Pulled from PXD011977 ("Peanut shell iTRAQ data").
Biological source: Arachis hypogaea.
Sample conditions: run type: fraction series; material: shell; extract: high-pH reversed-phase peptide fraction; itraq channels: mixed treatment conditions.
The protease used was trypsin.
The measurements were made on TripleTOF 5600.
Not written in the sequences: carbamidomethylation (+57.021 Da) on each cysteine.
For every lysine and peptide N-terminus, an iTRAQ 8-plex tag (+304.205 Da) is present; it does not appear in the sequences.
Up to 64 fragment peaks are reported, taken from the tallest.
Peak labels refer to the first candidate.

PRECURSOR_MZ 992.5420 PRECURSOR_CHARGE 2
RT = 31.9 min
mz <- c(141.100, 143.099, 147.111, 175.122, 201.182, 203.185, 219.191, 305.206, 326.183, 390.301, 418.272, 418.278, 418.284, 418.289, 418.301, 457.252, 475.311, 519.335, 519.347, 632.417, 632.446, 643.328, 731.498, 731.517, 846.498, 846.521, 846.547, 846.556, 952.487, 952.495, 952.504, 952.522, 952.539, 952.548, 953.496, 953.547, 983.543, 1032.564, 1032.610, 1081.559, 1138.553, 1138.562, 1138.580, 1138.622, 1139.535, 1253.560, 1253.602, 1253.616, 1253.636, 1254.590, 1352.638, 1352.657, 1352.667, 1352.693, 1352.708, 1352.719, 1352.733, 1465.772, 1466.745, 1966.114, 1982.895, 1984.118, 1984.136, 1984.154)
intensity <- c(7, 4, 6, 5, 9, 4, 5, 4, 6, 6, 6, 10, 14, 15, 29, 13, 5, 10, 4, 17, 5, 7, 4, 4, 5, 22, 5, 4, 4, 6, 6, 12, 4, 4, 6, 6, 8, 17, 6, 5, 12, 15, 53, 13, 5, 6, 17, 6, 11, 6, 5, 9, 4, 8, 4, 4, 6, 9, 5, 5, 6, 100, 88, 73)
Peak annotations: 175.122 y1, 457.252 y4, 643.328 y6, 952.522 y9, 1081.559 y10, 1138.580 y11, 1253.616 y12, 1352.693 y13, 1465.772 y14, 418.301 b1, 519.347 b2, 632.417 b3, 731.498 b4, 846.521 b5, 1032.610 b7, 326.183 y3-NH3, 390.301 a1, 983.543 p-H2O++, 1984.118 p
Interpretation: LTLVDGEPVLGENPAR (99%)
Modified residues: only the fixed ones
Elemental formula: C80[13C]7H146N23[15N]O28
Mass error: -12.5 ppm
Explained intensity: 41%
Bonds covered: 10 of 15
Precursor neutral mass: 1983.069 Da